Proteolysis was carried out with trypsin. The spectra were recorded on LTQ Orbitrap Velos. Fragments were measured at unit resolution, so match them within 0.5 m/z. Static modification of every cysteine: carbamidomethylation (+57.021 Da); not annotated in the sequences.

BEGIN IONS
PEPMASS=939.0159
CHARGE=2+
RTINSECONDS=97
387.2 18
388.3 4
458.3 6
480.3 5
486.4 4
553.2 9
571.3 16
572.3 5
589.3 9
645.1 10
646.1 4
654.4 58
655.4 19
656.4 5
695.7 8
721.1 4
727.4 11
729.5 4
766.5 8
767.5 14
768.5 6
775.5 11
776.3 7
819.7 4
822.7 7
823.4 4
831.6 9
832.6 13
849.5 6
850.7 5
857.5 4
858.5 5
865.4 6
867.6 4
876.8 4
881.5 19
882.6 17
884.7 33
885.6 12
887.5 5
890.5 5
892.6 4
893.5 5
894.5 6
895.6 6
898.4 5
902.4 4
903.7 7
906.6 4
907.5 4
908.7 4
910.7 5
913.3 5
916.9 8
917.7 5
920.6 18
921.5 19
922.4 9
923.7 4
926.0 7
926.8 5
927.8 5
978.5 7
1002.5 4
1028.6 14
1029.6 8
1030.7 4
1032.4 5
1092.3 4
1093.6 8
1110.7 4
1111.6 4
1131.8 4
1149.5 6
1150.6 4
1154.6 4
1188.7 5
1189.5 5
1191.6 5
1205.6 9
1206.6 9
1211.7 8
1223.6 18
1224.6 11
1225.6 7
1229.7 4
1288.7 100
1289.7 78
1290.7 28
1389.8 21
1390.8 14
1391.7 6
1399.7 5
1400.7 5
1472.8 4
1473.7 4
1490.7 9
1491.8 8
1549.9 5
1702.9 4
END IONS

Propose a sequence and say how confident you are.
LTICTPYFNLPAVLVR (99%)

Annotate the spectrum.
y3 = 387.2; y3 13C = 388.3; y4 = 486.4; b5-H2O = 571.3; b5-H2O 13C = 572.3; b5 = 589.3; y11(2+) = 645.1; y6 = 654.4; y6 13C = 655.4; y12(2+) = 695.7; y7 = 767.5; y7 13C = 768.5; y13(2+) = 775.5; b7 = 849.5; y8 = 881.5; b8-H2O = 978.5; y9 = 1028.6; y9 13C = 1029.6; b10-H2O = 1205.6; b10-NH3 = 1206.6; b10 = 1223.6; b10 13C = 1224.6; y11 = 1288.7; y11 13C = 1289.7; y12 = 1389.8; y12 13C = 1390.8; b12 = 1391.7; b13-H2O = 1472.8; b13-NH3 = 1473.7; b13 = 1490.7; b13 13C = 1491.8; y13 = 1549.9; b15 = 1702.9